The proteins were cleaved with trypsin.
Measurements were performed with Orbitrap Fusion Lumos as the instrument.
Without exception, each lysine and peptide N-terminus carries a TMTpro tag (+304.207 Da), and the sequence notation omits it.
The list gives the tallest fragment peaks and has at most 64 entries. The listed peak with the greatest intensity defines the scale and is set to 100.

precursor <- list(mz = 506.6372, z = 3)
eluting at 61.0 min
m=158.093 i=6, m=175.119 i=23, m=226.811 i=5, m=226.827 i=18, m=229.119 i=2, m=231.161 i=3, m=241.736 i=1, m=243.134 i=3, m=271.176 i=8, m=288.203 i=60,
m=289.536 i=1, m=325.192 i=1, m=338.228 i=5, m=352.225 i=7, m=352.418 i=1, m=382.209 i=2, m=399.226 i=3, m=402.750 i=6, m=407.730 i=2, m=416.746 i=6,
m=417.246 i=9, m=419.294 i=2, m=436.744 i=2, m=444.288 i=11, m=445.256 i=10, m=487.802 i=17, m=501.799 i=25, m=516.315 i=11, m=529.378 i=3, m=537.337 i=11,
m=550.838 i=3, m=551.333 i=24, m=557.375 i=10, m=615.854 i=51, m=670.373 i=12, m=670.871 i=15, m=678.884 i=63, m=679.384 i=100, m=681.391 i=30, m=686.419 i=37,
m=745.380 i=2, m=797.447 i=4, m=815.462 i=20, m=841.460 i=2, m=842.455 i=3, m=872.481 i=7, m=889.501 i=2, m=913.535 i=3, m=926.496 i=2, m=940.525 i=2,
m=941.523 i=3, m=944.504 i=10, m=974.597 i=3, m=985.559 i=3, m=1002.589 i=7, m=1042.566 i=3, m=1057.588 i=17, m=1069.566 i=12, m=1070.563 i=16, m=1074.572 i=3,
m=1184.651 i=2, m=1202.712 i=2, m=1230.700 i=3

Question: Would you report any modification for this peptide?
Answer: No modification to report.

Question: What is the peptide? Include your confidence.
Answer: RLEEGLVELR
Reliability: 99%
Not ruled out: none found

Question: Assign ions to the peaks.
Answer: 158.093 (y1-NH3); 175.119 (y1); 229.119 (int VE); 231.161 (b1++); 243.134 (int LE); 271.176 (y2-NH3); 288.203 (y2); 352.225 (b3++); 399.226 (y7-H2O++); 416.746 (b4++); 417.246 (y3); 436.744 (b5-NH3++); 445.256 (b5++); 501.799 (b6++); 516.315 (y4); 551.333 (b7++); 557.375 (b2-NH3); 615.854 (b8++); 686.419 (y6); 797.447 (y7-H2O); 815.462 (y7); 872.481 (b5-NH3); 889.501 (b5); 926.496 (y8-H2O); 944.504 (y8); 974.597 (a6); 985.559 (b6-NH3); 1002.589 (b6); 1057.588 (y9); 1202.712 (a8); 1230.700 (b8)

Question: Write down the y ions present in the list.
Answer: y1, y2, y3, y4, y6, y7, y8 and y9.